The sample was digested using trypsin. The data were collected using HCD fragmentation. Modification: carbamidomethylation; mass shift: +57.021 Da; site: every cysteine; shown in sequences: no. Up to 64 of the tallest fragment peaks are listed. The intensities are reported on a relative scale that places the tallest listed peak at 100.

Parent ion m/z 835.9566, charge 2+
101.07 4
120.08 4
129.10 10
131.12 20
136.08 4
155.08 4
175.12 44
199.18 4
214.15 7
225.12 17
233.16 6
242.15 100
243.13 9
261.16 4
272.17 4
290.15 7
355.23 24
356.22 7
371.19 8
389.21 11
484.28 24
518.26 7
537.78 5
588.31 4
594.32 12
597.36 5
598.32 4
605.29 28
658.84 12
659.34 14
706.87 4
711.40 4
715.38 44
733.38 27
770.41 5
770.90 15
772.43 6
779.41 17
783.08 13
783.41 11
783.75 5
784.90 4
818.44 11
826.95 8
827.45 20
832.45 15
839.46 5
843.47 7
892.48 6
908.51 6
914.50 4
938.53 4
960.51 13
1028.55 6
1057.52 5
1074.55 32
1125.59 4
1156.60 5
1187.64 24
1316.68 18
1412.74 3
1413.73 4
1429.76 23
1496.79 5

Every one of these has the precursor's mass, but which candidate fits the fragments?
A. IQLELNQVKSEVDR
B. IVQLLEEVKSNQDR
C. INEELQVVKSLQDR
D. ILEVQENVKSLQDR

It is A, IQLELNQVKSEVDR.

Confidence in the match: 0.99
Ions assigned:
- 175.12: y1+
- 290.15: y2+
- 389.21: y3+
- 518.26: y4+
- 605.29: y5+
- 733.38: y6+
- 832.45: y7+
- 960.51: y8+
- 1074.55: y9+
- 537.78: y9++
- 1187.64: y10+
- 594.32: y10++
- 1316.68: y11+
- 658.84: y11++
- 1429.76: y12+
- 715.38: y12++
- 779.41: y13++
- 242.15: b2+
- 355.23: b3+
- 484.28: b4+
- 597.36: b5+
- 711.40: b6+
- 839.46: b7+
- 938.53: b8+
- 1496.79: b13+
- 1057.52: y9-NH3+
- 1412.74: y12-NH3+
- 706.87: y12-NH3++
- 770.41: y13-H2O++
- 770.90: y13-NH3++
- 225.12: b2-NH3+
- 214.15: a2+
- 826.95: prec-H2O++
- 827.45: prec-NH3++
- 243.13: int. LE
- 356.22: int. LEL
- 371.19: int. QLE
- 101.07: immonium Q
- 659.34: y11++ isotope